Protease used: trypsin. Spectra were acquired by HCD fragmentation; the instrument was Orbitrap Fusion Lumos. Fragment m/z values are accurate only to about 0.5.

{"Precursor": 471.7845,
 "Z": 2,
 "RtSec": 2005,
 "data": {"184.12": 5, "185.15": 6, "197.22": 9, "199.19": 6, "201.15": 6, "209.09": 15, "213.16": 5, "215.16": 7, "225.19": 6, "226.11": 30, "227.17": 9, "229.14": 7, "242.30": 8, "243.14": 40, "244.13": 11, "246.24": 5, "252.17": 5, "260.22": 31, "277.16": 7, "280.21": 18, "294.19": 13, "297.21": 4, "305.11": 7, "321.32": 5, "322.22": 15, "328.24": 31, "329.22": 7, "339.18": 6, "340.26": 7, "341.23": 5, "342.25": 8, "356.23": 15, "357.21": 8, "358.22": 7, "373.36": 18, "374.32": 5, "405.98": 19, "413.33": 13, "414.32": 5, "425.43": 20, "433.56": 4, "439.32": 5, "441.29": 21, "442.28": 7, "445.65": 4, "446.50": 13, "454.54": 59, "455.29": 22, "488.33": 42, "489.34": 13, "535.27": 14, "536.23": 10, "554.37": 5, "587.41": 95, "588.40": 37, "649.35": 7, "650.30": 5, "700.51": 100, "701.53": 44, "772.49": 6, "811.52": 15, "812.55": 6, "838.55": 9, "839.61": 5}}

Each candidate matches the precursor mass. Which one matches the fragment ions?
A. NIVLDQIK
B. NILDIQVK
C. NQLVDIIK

NQLVDIIK, listed as C. The b and y ions that match come to 4 for A, 6 for B and 10 for C.

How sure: near certain, 99%
Assignments:
700.51 y6
587.41 y5
701.53 y6 13C
488.33 y4
243.14 b2
588.40 y5 13C
328.24 a3
260.22 y2
226.11 b2-NH3
455.29 b4
405.98 y7-H2O++
373.36 y3
356.23 b3
811.52 y7-NH3
294.19 y5++
489.34 y4 13C
242.30 y2-H2O
215.16 a2
225.19 b2-H2O
812.55 y7-NH3 13C
339.18 b3-NH3
374.32 y3 13C